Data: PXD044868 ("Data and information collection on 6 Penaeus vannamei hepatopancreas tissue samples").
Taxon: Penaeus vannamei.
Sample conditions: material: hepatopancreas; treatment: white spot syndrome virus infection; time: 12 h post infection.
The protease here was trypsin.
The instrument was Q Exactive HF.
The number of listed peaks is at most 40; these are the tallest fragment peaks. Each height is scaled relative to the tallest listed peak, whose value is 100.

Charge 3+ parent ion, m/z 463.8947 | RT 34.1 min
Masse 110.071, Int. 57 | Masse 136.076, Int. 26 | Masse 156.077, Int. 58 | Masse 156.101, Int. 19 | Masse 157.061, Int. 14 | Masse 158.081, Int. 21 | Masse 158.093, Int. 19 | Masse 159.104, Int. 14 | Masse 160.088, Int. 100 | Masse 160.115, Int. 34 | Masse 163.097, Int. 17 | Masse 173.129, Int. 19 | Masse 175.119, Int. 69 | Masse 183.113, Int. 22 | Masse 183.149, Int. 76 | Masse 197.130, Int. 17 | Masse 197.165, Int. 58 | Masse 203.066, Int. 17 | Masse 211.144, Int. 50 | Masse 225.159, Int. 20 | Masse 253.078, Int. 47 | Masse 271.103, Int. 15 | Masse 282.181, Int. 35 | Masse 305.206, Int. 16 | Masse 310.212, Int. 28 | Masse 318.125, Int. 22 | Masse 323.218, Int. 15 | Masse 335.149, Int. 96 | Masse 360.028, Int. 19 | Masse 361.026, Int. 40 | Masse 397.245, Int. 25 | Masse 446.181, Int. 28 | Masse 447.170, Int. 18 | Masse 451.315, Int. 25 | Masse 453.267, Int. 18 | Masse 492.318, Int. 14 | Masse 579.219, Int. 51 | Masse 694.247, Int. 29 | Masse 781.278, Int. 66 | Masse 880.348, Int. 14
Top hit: VTVPIVSDDEC[+57.0215]R [very high]
PTMs: carbamidomethylation on C11
Molecular formula: C57H96N16O22S
Calculated mass: 1388.6606 Da
Error: +1.2 ppm
Intensity explained: 41%
Backbone bonds with an ion: 7 of 11
Measured neutral mass: 1388.662 Da
Residues the ladder does not order: V1-P4, D9-E10
Assigned peaks:
  335.149 y2
  175.119 y1
  781.278 y6
  579.219 y4
  282.181 b3-H2O
  694.247 y5
  446.181 y3-H2O
  310.212 int. VPI
  397.245 b4
  318.125 y2-NH3
  183.113 b2-H2O
  158.093 y1-NH3
  173.129 a2
  447.170 y3-NH3
  880.348 y7
  492.318 b5-H2O